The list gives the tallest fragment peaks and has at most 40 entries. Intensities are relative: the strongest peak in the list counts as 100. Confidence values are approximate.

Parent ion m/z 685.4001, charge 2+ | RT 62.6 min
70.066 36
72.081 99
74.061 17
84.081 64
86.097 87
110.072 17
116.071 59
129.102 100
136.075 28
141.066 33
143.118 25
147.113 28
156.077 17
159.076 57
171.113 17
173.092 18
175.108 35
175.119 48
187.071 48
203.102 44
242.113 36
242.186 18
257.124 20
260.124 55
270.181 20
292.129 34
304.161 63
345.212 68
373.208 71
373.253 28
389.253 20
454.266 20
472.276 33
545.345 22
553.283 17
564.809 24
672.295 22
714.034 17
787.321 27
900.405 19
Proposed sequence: KLFGVSHLDVVR (confidence 90%)
Molecular formula: C63H104N18O16 | Cleavages seen: 5 of 11 | Species: Cryptococcus neoformans | Measured neutral mass: 1368.786 Da | Residues whose order the peaks leave open: K1-L2, G4-V5, S6-D9
Labelled peaks:
- 175.119: y1
- 373.253: y3
- 564.809: y10++
- 242.186: b2
- 389.253: b3
- 545.345: b5
- 72.081: imm. V
- 84.081: imm. K-NH3
- 86.097: imm. L/I
- 110.072: imm. H

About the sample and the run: Sample species: Cryptococcus neoformans VNI. Recorded for this sample: strain: clinical isolate 2807 (VNI); material: cytoplasmic protein extract of yeast cells; medium: minimal medium. Peptides were generated by digestion with trypsin. Source instrument: Q Exactive HF.